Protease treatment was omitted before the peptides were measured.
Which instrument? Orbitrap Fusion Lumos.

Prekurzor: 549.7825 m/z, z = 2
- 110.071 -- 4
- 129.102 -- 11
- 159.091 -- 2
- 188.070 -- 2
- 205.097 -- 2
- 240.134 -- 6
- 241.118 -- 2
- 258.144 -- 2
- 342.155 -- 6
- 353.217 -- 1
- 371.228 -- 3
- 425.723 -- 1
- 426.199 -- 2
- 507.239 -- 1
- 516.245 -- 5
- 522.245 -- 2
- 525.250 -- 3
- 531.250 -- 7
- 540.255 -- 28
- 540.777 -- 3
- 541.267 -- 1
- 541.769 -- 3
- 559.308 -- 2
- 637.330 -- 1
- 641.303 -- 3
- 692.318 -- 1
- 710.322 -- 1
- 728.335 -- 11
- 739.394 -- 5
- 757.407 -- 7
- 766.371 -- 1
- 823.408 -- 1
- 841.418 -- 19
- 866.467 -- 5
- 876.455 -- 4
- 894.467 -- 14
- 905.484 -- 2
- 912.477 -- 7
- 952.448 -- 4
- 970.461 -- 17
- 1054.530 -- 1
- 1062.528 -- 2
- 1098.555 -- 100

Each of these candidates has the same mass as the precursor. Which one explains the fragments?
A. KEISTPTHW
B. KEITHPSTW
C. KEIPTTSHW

A = KEISTPTHW. Matched b and y fragment ions: 12 for A, 7 for B and 9 for C.

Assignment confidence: 0.99
Fragment matches: 1098.555 [precursor], 540.255 [y4], 841.418 [y7], 970.461 [y8], 894.467 [b8], 728.335 [y6], 757.407 [b7], 240.134 [b2-H2O], 342.155 [y2], 739.394 [b7-H2O], 866.467 [a8], 110.071 [imm(H)], 876.455 [b8-H2O], 952.448 [y8-H2O], 371.228 [b3], 641.303 [y5], 540.777 [precursor-H2O 2+], 522.245 [y4-H2O], 559.308 [b5], 159.091 [imm(W)], 258.144 [b2], 205.097 [y1], 241.118 [b2-NH3], 353.217 [b3-H2O], 541.267 [precursor-NH3 2+], 710.322 [y6-H2O], 823.408 [y7-H2O]